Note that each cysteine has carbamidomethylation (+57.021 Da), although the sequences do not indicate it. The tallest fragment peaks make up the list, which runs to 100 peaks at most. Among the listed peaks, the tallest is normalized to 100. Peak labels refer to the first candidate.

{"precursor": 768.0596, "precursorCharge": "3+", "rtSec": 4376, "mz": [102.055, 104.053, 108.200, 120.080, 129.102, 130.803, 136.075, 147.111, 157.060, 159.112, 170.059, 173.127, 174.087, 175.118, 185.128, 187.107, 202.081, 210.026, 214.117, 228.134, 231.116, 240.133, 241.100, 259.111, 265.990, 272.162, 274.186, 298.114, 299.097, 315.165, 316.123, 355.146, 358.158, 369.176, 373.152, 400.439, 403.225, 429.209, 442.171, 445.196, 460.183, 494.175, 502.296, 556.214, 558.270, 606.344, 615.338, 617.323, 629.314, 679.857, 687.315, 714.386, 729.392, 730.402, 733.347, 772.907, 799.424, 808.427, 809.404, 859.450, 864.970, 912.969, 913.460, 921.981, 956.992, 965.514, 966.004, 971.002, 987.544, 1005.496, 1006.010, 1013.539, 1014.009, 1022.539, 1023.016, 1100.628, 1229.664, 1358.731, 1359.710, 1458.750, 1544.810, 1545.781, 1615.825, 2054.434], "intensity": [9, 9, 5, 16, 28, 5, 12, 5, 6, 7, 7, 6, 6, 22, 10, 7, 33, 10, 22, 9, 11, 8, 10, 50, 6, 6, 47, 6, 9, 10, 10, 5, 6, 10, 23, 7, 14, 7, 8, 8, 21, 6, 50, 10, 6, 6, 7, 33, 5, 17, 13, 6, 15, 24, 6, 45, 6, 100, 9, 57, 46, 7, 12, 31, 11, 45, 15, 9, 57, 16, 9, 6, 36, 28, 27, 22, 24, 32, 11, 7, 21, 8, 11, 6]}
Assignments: {"y1 +R": 175.118, "y2 +V": 274.186, "y3 +E": 403.225, "y4 +V": 502.296, "y5 +D": 617.323, "y6 +I": 730.402, "y7 +E": 859.450, "y8 +K": 987.544, "y9 +L": 1100.628, "y10 +E": 1229.664, "y10²⁺": 615.338, "y11²⁺ +E": 679.857, "y12²⁺ +V": 729.392, "y13 +S": 1544.810, "y13²⁺": 772.907, "y14²⁺ +A": 808.427, "y15²⁺ +L": 864.970, "y16²⁺ +N": 921.981, "y17²⁺ +S": 965.514, "y18²⁺ +N": 1022.539, "b2 +(+27.99)-MV": 259.111, "b3 +N": 373.152, "b4 +S": 460.183, "b6 +NL": 687.315, "y14-H2O²⁺": 799.424, "y17-NH3²⁺": 956.992, "y18-NH3²⁺": 1014.009, "b2-H2O": 241.100, "b3-H2O": 355.146, "b4-H2O": 442.171, "b5-H2O": 556.214, "a2": 231.116, "internal-SV-CO": 159.112, "internal-NS-CO": 174.087, "internal-LA": 185.128, "internal-SV": 187.107, "internal-NS": 202.081, "internal-VN": 214.117, "internal-NL": 228.134, "internal-LAS": 272.162, "internal-NSN-H2O": 298.114, "internal-SNL": 315.165, "internal-NSN": 316.123, "internal-VEE": 358.158, "internal-NSNL": 429.209, "internal-SVEE": 445.196, "E immonium": 102.055, "M immonium": 104.053, "y17²⁺+i": 966.004}
Putative peptide: (+27.99)-MVNSNLASVEELKEIDVEVR (65%)

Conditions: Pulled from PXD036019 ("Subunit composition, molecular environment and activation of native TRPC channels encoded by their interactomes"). Species listed for the study: Mus musculus and Rattus norvegicus. The study characterises the subunit composition and interactomes of native TRPC channel complexes in rodent brain by affinity purification of solubilised plasma membrane fractions with TRPC isoform-specific antibodies, followed by LC-MS/MS. Purifications from rat and mouse brain use different detergents, and purifications from TRPC knockout mouse brains serve as specificity controls. Sample details: material: brain plasma membrane-enriched fraction; genotype: TRPC1 knockout; treatment: affinity purification with anti-TRPC1 antibodies (1A+1B); extract: solubilised in ComplexioLyte CL-91. Digestion protease: trypsin.